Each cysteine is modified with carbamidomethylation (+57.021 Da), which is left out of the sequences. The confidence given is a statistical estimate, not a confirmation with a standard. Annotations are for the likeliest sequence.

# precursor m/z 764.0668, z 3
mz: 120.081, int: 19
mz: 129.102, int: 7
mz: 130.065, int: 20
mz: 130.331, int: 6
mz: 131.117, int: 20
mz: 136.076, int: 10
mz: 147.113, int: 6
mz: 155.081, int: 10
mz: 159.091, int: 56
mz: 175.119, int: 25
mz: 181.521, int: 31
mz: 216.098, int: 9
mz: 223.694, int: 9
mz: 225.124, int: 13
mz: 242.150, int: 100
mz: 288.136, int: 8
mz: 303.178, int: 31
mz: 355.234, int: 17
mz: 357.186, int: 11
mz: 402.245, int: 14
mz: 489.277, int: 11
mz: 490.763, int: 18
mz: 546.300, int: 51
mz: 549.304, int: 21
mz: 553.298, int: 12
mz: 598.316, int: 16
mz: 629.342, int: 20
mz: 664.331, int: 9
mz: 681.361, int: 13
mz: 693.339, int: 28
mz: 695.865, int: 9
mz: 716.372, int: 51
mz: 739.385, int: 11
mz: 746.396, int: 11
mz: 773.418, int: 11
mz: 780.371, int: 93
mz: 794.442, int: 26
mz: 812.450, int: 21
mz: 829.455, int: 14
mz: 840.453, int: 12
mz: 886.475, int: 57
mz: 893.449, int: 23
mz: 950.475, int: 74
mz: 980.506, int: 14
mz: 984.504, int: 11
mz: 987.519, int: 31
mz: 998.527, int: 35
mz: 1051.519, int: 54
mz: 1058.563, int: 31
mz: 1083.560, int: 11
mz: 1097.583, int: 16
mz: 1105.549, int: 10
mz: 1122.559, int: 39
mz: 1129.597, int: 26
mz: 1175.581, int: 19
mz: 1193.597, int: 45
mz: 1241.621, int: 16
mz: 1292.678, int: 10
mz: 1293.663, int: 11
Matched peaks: {"242.15": "b(2)", "780.37": "y(8)", "950.48": "y(10)", "886.48": "y(10)-64", "159.09": "imm. W", "1051.52": "y(11)", "716.37": "y(8)-64", "546.30": "y(6)", "1193.60": "y(13)", "1122.56": "y(12)", "998.53": "b(9)", "987.52": "y(11)-64", "1058.56": "y(12)-64", "303.18": "y(3)", "693.34": "y(7)", "794.44": "b(8)-18", "1129.60": "y(13)-64", "175.12": "y(1)", "893.45": "y(9)", "812.45": "b(8)", "1175.58": "y(13)-18", "355.23": "b(3)", "598.32": "b(6)", "1097.58": "b(10)", "829.46": "y(9)-64", "402.25": "y(4)", "980.51": "b(9)-18", "225.12": "b(2)-17", "489.28": "y(5)", "1292.68": "y(14)", "288.14": "internal-TW"}
Plausible peptides:
1. LQLGGELTWVAATGISM(ox)GSVGAR, 99%
Chemical formula: C99H164N28O32S; Calculated monoisotopic mass: 2289.1787 Da; Mass error: -0.1 ppm; Explained intensity: 74%; Bond coverage: 17 of 22; Protein: Eukaryotic porin, putative (TGME49_218280, A0A125YIH2); Taxon: Toxoplasma gondii; Measured neutral mass: 2289.179 Da

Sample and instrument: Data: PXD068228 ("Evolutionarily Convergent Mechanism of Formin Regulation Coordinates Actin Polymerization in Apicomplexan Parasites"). The sample material stems from Toxoplasma gondii ME49. Experimental condition: strain: ME49; extract: in-gel tryptic digest. Proteins were digested with trypsin. The data come from Orbitrap Eclipse.